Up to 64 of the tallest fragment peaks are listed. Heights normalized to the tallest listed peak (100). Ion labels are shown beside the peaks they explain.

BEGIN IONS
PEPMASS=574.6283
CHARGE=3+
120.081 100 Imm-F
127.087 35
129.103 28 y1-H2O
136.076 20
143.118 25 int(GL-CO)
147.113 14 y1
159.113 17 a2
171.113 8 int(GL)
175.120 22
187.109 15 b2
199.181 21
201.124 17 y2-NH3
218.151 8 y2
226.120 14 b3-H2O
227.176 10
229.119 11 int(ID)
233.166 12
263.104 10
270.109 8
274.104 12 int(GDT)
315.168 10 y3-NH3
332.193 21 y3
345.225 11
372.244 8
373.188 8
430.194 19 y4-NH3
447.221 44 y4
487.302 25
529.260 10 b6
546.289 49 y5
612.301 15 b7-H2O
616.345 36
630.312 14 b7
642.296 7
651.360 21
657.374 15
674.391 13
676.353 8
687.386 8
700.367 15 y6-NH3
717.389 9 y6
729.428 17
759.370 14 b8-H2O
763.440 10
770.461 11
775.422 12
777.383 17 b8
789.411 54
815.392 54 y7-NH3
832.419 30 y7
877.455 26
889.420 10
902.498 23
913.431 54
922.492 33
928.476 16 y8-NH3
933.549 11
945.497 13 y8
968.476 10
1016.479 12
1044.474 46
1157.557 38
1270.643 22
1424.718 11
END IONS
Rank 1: VSGLGDTFIDK(carb)VDNAK
Estimated confidence: very likely
Mods: carbamylation on K11
Molecular formula: C74H120N20O27
Monoisotopic mass: 1720.8632 Da
Precursor mass error: -0.1 ppm
Matched intensity: 47%
Bond coverage: 11 of 15
Neutral mass: 1720.863 Da
Stretches of unproven order: V1-S2, G3-D6

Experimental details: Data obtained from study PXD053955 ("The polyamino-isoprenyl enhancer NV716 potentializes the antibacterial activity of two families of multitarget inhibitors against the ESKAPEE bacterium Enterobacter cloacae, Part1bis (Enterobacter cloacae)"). Organism: Enterobacter cloacae. Sample conditions: strain: ATCC 23355; material: cell lysate; extract: streptavidin enrichment of click-labelled proteins. Digest: trypsin. Spectrometer: Q Exactive Plus. The peak lists were processed by MaxQuant, which moves fragments of known charge to their 1+ m/z.